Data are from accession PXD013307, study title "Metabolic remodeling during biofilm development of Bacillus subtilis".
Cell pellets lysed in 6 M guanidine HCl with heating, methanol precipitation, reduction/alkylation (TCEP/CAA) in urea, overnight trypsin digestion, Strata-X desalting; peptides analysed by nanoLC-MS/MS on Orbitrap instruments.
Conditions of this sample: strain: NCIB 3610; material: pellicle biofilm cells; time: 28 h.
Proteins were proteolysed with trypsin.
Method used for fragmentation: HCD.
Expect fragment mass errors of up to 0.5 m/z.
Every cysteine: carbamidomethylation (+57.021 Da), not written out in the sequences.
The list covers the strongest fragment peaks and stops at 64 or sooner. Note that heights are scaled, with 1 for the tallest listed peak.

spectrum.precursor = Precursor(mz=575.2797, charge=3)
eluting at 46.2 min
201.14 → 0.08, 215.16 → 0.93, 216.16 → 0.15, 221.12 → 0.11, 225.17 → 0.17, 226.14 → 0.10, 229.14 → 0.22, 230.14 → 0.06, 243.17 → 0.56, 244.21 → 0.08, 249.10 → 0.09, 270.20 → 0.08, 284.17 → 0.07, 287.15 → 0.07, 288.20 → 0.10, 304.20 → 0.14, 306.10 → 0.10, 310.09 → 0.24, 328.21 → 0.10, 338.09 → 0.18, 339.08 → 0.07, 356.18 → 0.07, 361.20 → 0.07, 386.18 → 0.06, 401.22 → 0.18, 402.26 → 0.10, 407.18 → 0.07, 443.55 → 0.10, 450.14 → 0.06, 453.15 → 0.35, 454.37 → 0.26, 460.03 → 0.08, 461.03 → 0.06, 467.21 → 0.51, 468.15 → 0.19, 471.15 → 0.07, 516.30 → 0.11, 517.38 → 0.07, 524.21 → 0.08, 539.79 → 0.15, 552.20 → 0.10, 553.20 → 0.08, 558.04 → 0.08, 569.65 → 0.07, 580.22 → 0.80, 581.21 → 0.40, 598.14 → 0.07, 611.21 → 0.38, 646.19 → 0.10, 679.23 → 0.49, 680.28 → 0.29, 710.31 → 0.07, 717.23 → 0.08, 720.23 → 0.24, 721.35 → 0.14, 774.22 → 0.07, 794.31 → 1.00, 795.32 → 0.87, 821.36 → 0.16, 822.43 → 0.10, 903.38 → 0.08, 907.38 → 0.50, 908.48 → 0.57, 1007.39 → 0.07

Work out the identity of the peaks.
| m/z | ion |
|---|---|
| 288.20 | y2 +LR |
| 401.22 | y3 +L |
| 201.14 | y3++ |
| 516.30 | y4 +D |
| 287.15 | y5++ +G |
| 720.23 | y6 +F |
| 821.36 | y7 +T |
| 1007.39 | y9 +GE |
| 539.79 | y10++ +A |
| 243.17 | b2 +KN |
| 460.03 | b4 +GC |
| 646.19 | b5 +W |
| 717.23 | b6 +A |
| 774.22 | b7 +G |
| 903.38 | b8 +E |
| 270.20 | y2-H2O |
| 225.17 | b2-H2O |
| 215.16 | a2 |
| 721.35 | y6 13C |
| 822.43 | y7 13C |

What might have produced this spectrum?
KNGCWAGETFGDLLR
How sure: 0.99

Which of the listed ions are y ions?
y2, y3, y4, y5, y6, y7, y9 and y10.